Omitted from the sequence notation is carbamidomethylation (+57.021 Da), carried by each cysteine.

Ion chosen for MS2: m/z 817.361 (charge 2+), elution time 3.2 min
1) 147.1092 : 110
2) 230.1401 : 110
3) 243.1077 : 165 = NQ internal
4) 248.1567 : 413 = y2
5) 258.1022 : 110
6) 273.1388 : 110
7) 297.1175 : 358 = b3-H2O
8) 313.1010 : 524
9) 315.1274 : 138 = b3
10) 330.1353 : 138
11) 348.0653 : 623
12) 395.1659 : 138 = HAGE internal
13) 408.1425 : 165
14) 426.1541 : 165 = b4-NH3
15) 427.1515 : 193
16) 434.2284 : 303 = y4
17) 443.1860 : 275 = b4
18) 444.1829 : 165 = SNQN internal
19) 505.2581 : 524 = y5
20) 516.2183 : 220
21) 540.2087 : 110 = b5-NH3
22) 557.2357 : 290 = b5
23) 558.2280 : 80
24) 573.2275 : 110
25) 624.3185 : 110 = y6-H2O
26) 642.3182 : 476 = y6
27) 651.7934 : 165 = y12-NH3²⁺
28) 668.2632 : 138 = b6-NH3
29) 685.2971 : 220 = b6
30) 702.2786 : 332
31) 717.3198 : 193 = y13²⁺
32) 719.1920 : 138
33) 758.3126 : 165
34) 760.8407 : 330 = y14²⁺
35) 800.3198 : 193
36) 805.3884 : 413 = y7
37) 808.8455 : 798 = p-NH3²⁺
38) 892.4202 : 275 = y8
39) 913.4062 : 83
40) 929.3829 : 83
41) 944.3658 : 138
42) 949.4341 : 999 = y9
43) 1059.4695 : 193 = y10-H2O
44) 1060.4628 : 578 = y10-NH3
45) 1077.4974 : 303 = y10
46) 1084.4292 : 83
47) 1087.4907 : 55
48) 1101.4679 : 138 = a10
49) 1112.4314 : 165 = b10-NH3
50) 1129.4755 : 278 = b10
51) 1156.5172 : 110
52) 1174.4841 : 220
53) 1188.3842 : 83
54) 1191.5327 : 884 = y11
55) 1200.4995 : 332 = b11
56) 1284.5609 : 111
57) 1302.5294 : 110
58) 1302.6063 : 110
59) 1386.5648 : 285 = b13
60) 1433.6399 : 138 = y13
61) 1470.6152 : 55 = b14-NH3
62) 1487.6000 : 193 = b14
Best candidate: [Acetyl]-ASNQNQGSYHAGETK
Confidence: 99%
Competing matches: n/a
Mods: acetylation on the N-terminus | Chemical formula: C66H100N22O27 | Calculated mass: 1632.7128 Da | Explained intensity: 70% | Backbone bonds with an ion: 13 of 14 | Observed mass: 1632.707 Da

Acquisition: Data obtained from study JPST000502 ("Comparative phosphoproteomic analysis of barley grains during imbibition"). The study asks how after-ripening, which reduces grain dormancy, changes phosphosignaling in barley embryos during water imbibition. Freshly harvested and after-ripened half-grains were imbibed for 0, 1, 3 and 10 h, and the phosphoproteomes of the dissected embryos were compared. Conditions of this sample: organism: Hordeum vulgare; strain: Golden Promise; material: embryo; extract: phosphopeptide enrichment (HAMMOC, titania). The proteins had been digested by trypsin. The instrument was TripleTOF 5600.